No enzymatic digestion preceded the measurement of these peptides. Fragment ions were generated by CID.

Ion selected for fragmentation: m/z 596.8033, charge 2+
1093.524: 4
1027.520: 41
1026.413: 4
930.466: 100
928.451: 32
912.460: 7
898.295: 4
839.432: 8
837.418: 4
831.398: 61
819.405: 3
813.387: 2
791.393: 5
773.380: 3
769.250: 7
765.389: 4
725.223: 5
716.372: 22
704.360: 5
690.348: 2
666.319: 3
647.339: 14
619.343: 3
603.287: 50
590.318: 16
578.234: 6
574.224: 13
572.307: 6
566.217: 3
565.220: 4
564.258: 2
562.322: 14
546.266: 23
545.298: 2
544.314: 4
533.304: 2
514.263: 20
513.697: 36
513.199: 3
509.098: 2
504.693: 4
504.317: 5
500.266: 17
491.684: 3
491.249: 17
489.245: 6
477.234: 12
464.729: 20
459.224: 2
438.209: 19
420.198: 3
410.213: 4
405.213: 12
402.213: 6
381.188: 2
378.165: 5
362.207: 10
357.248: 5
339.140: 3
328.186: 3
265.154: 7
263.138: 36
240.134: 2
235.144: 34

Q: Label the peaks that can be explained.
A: 265.15 -> y2 +VF, 402.21 -> y3 +H, 489.25 -> y4 +S, 546.27 -> y5 +G, 603.29 -> y6 +G, 716.37 -> y7 +L, 831.40 -> y8 +D, 930.47 -> y9 +V, 1093.52 -> y10 +Y, 263.14 -> b2 +VY, 362.21 -> b3 +V, 477.23 -> b4 +D, 590.32 -> b5 +L, 647.34 -> b6 +G, 704.36 -> b7 +G, 791.39 -> b8 +S, 928.45 -> b9 +H, 464.73 -> b9^2+, 1027.52 -> b10 +V, 514.26 -> b10^2+, 813.39 -> y8-H2O, 912.46 -> y9-H2O, 459.22 -> b4-H2O, 572.31 -> b5-H2O, 773.38 -> b8-H2O, 235.14 -> a2, 562.32 -> a5, 619.34 -> a6, 328.19 -> internal-VDL, 339.14 -> internal-GGSH, 378.17 -> internal-YVD, 381.19 -> internal-GSHV, 491.25 -> internal-YVDL

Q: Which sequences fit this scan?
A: VYVDLGGSHVF
Estimated probability: 0.99